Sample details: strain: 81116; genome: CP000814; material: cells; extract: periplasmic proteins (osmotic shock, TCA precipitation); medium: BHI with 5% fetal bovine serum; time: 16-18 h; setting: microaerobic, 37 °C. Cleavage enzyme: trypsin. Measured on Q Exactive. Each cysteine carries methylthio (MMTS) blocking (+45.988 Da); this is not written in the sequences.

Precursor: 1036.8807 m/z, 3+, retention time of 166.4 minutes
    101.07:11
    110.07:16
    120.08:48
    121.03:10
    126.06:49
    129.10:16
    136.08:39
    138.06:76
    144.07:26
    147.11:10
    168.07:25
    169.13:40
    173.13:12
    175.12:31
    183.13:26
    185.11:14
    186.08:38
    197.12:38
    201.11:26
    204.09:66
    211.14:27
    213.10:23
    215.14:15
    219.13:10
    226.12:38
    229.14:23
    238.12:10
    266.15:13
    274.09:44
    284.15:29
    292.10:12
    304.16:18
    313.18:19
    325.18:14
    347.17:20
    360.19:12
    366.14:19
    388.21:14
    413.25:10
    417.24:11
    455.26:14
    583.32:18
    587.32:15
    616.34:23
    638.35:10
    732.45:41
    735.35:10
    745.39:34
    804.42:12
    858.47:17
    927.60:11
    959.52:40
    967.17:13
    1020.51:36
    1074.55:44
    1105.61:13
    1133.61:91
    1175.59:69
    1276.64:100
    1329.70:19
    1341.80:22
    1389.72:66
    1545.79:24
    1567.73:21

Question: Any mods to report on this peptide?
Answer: None.

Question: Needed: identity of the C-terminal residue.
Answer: Arginine (R)

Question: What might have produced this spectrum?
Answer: GIANVSLNHNIPVSFGVLTTDTIEQAIER, 99%

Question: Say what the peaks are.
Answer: 1276.64 y11+ | 1133.61 b11+ | 1175.59 y10+ | 1389.72 y12+ | 120.08 imm. F | 1074.55 y9+ | 959.52 y8+ | 745.39 y6+ | 175.12 y1+ | 211.14 internal IP | 616.34 y5+ | 304.16 y2+ | 858.47 y7+ | 110.07 imm. H | 587.32 internal PVSFGV | 455.26 b5+ | 1105.61 a11+ | 417.24 y3+ | 101.07 imm. Q | 638.35 b7-NH3+

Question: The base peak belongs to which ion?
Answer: At m/z 1276.64 the ion is y11+, which denotes the last 11 residues (TTDTIEQAIER), charge 1+.

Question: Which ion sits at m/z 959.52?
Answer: mz=959.52; ion=y8+; description=the last 8 residues (TIEQAIER), charge 1+

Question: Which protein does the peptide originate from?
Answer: 6,7-dimethyl-8-ribityllumazine synthase (ribH, A8FKH0), residues 100 to 128.

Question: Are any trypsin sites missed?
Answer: Count: 0.